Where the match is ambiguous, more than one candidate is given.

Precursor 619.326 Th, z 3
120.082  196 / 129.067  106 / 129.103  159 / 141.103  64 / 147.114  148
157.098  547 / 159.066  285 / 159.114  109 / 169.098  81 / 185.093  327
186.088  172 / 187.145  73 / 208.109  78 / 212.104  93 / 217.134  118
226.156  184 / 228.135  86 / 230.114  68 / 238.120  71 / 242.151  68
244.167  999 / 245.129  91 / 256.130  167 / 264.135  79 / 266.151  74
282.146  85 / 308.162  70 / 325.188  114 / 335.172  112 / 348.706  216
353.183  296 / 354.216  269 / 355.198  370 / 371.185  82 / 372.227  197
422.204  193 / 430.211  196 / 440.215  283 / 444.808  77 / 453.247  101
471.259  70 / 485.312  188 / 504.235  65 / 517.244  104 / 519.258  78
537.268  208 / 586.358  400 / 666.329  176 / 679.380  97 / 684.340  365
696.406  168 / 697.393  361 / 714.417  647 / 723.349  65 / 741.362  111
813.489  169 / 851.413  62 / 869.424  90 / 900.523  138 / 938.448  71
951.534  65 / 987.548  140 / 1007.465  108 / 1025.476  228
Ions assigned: [(120.082, "Imm-F"), (129.103, "y1-H2O"), (141.103, "int PA-CO"), (147.114, "y1"), (157.098, "a2"), (169.098, "int PA"), (185.093, "b2"), (186.088, "int GQ"), (212.104, "int QT-H2O"), (217.134, "int PF-CO"), (226.156, "y2-H2O"), (228.135, "int VQ"), (230.114, "int QT"), (238.120, "int PAS-H2O"), (242.151, "int IQ"), (244.167, "y2"), (245.129, "int PF"), (256.130, "int PAS"), (264.135, "b3-H2O"), (266.151, "int PPA"), (282.146, "b3"), (325.188, "a4"), (335.172, "b4-H2O"), (348.706, "y6-H2O 2+"), (353.183, "b4"), (354.216, "y3-H2O"), (355.198, "y3-NH3"), (372.227, "y3"), (422.204, "b5-H2O"), (430.211, "int PFGQ"), (440.215, "b5"), (471.259, "int QTIQ"), (485.312, "y4"), (517.244, "int PFGQS"), (519.258, "b6-H2O"), (537.268, "b6"), (586.358, "y5"), (666.329, "b7-H2O"), (684.340, "b7"), (696.406, "y6-H2O"), (697.393, "y6-NH3"), (714.417, "y6"), (723.349, "b8-H2O"), (741.362, "b8"), (813.489, "y7"), (851.413, "b9-H2O"), (869.424, "b9"), (900.523, "y8"), (938.448, "b10-H2O"), (987.548, "y9"), (1025.476, "b11-H2O")]
Top hit: SPPASPFGQSSVQTIQPK
Posterior probability: 0.98
Backbone bonds with an ion: 16 of 17 | Order taken from the database: S1-P2

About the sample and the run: Taxon: Homo sapiens. Fragmentation: HCD.